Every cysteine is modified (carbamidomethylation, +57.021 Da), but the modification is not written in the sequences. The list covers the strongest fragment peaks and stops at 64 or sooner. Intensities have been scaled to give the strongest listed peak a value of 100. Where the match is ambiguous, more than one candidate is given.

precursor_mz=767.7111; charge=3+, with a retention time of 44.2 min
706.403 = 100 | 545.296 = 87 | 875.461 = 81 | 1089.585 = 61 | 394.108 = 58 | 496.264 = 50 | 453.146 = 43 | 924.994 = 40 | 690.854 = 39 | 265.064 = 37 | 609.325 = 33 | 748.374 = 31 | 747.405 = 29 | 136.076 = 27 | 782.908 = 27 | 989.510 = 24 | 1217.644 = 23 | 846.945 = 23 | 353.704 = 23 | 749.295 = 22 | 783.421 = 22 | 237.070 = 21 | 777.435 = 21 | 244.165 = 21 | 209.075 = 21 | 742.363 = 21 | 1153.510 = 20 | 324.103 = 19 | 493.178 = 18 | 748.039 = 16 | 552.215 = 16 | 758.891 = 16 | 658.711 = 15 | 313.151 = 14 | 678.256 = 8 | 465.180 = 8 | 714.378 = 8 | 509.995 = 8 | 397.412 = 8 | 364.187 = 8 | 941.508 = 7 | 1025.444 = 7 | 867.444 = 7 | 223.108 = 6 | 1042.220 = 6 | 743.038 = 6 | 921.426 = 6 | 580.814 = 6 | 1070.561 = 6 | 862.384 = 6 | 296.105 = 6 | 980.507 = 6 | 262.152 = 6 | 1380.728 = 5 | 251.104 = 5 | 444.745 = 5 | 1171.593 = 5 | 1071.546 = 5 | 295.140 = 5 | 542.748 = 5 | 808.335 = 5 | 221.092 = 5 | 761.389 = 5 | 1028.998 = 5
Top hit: CYEVGQALYGAPSQAPLPHSR
Assignment confidence: 0.99
Modifications: only the fixed ones | Formula: C101H153N29O31S | Precursor error: +4.6 ppm | Intensity explained: 62% | Source protein: Coiled-coil domain-containing protein 120 (CCDC120, Q96HB5) | Measured neutral mass: 2300.111 Da | Stretches of unproven order: C1-Y2, Q6-A7, P12-Q14, P16-L17, P18-H19, S20-R21
Fragment matches: 136.076 is imm(Y), 221.092 is internal-YG, 262.152 is y2, 295.140 is internal-PSQ-H2O, 296.105 is a2, 313.151 is internal-PSQ, 324.103 is b2, 353.704 is y6++, 444.745 is y8-NH3++, 453.146 is b3, 496.264 is y4, 545.296 is y10++, 552.215 is b4, 580.814 is y11++, 609.325 is y12++, 690.854 is y13++, 706.403 is y6, 747.405 is y14++, 777.435 is y7, 808.335 is b7, 846.945 is y16++, 875.461 is y17++, 921.426 is b8, 924.994 is y18++, 980.507 is y19-H2O++, 989.510 is y19++, 1089.585 is y10, 1217.644 is y12

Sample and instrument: The sample is from Homo sapiens. Digestion enzyme: trypsin. Frag. method: HCD.